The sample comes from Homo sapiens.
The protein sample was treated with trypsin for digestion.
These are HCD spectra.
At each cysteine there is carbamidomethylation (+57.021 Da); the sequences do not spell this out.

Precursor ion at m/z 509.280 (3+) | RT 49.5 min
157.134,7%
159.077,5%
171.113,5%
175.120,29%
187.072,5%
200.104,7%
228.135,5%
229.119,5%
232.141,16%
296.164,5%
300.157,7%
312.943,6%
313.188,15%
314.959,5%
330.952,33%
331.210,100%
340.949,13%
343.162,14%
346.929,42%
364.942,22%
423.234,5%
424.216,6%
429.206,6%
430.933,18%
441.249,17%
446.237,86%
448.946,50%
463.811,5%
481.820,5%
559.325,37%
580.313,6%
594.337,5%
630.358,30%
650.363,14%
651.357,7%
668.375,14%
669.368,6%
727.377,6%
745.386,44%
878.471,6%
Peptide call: QLAQLGGLDALDVGR [fairly high, 90%]
Modified residues: none; Chemical formula: C65H112N20O22; Matched intensity: 67%; From protein: ADP-ribosylhydrolase ARH1 (ADPRH, P54922); Location: 36-50; Taxon: Homo sapiens; Measured neutral mass: 1524.818 Da; Order not fixed by the main ion series: Q1-A3, L5-G7
Identified fragments:
- int(DA-CO), 159.077
- int(LG), 171.113
- y1, 175.120
- int(DA), 187.072
- int(AQ), 200.104
- int(LGG), 228.135
- int(LD), 229.119
- y2, 232.141
- b3-NH3, 296.164
- int(LDA), 300.157
- b3, 313.188
- y3, 331.210
- int(GGLD), 343.162
- b4-H2O, 423.234
- b4-NH3, 424.216
- b4, 441.249
- y4, 446.237
- y5, 559.325
- y6, 630.358
- b7-H2O, 650.363
- b7, 668.375
- y7-H2O, 727.377
- y7, 745.386
- b9-H2O, 878.471